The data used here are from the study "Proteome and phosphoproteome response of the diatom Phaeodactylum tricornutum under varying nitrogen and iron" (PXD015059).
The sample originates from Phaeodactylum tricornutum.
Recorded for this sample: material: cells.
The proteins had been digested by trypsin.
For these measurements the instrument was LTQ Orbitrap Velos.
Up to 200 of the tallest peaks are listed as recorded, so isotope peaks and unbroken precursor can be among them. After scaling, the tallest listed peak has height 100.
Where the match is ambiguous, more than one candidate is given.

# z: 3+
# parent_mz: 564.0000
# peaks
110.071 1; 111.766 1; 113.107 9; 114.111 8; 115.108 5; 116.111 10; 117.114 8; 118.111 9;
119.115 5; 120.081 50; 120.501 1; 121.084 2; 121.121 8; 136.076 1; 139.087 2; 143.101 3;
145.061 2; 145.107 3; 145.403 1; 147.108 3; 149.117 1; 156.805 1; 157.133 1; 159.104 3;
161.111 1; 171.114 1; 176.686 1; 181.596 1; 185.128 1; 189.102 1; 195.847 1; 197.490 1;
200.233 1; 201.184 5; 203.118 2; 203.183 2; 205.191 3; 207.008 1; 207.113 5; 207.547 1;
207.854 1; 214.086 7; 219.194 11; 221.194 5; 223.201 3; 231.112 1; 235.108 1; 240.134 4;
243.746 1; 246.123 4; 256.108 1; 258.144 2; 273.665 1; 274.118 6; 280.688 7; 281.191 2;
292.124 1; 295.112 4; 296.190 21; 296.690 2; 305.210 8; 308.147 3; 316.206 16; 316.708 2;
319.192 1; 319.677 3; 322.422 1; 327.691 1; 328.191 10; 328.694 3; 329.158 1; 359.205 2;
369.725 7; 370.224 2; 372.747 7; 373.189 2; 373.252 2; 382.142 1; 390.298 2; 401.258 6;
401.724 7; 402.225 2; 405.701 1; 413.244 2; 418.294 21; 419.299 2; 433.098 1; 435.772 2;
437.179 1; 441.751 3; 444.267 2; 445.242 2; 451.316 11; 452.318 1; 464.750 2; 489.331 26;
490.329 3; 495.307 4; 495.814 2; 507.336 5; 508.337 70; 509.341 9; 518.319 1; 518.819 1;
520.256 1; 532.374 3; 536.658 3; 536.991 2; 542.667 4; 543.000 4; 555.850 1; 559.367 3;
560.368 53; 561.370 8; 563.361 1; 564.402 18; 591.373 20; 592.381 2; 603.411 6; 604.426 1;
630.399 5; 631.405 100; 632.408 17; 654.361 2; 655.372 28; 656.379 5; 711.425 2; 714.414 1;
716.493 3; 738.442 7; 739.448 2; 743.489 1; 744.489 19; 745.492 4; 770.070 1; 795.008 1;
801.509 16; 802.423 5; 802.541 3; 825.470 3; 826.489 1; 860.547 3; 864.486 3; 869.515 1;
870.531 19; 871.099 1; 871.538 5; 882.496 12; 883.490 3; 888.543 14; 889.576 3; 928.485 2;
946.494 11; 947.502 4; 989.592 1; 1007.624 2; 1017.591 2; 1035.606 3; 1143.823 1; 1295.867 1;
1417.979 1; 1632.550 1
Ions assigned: 631.405: b4, 508.337: y2, 560.368: b3, 655.372: y3, 489.331: b2, 296.190: y3-CH4SO++, 418.294: b1, 591.373: y3-CH4SO, 744.489: b5, 870.531: b7-H2O, 632.408: b4 isotope, 801.509: b6, 888.543: b7, 882.496: y6-CH4SO, 946.494: y6, 451.316: y1, 116.111: reporter ion, 328.191: y3++, 113.107: reporter ion, 118.111: reporter ion, 509.341: y2 isotope, 117.114: reporter ion, 561.370: b3 isotope, 121.121: reporter ion, 305.210: whole tag, 114.111: reporter ion, 401.724: y4++, 369.725: y4-CH4SO++, 738.442: y4-CH4SO, 603.411: a4, 871.538: b7-H2O isotope, 207.113: internal SF-CO, 119.115: reporter ion, 656.379: y3 isotope, 115.108: reporter ion, 542.667: precursor-CH4SO+++, 240.134: internal IGS-H2O, 295.112: internal FM[+15.9949], 745.492: b5 isotope, 543.000: precursor-CH4SO+++ isotope, 947.502: y6 isotope, 532.374: a3, 490.329: y2-H2O, 825.470: y5-CH4SO, 1035.606: b8, 860.547: a7, 319.677: y3-NH3++, 328.694: y3++ isotope, 716.493: a5, 592.381: y3-CH4SO isotope, 296.690: y3-CH4SO++ isotope, 1017.591: b8-H2O, 145.061: internal GS, 419.299: b1 isotope, 739.448: y4-CH4SO isotope, 370.224: y4-CH4SO++ isotope, 928.485: y6-H2O, 258.144: internal IGS, 445.242: y5++, 402.225: y4++ isotope, 390.298: a1, 171.114: internal IG, 157.133: internal AI-CO, 452.318: y1 isotope, 382.142: internal SFM[+15.9949], 235.108: internal SF, 185.128: internal AI
Rank 1: [+304.2054]-LAAAIGSFM[+15.9949]GK[+304.2054] (prob. 99%)
Molecular formula: C62[13C]14H128N18[15N]2O20S
Monoisotopic mass: 1688.9745 Da
Explained intensity: 70%
Cleavages seen: 10 of 10
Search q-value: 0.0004
Organism: Phaeodactylum tricornutum
Measured neutral mass: 1688.978 Da
Order not fixed by the main ion series: none